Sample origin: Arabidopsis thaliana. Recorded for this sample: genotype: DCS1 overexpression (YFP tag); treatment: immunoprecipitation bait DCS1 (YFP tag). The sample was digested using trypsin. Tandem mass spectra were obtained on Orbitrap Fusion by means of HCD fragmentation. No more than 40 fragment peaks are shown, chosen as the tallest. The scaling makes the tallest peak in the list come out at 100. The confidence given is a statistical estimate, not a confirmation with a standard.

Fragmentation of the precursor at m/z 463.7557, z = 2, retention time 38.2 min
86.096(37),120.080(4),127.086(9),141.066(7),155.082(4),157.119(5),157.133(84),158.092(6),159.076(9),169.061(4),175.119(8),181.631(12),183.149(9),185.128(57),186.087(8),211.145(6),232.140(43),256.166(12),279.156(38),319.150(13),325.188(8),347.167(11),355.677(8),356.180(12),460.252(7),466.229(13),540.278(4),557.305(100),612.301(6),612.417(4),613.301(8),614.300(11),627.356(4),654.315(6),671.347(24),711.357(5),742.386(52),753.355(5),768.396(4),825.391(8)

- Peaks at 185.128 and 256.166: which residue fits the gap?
  With a residue mass of 71.037, alanine (A) matches the gap of 71.038.

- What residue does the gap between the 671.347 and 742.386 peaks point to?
  The two peaks differ by 71.039; this matches alanine (A), residue mass 71.037.

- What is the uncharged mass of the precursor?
  Applying (m/z − 1.00728) × 2 yields 925.497 Da.

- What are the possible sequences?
  ALANPIDGR
Probability correct: 99%
Alternatives: none in contention

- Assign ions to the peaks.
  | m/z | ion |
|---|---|
| 86.096 | imm(L/I) |
| 157.133 | a_2 |
| 158.092 | y_1-NH3 |
| 175.119 | y_1 |
| 183.149 | internal-PI-CO |
| 185.128 | b_2 |
| 186.087 | internal-AN |
| 211.145 | internal-PI |
| 232.140 | y_2 |
| 256.166 | b_3 |
| 279.156 | y_5²⁺ |
| 325.188 | internal-NPI |
| 347.167 | y_3 |
| 460.252 | y_4 |
| 540.278 | y_5-NH3 |
| 557.305 | y_5 |
| 654.315 | y_6-NH3 |
| 671.347 | y_6 |
| 742.386 | y_7 |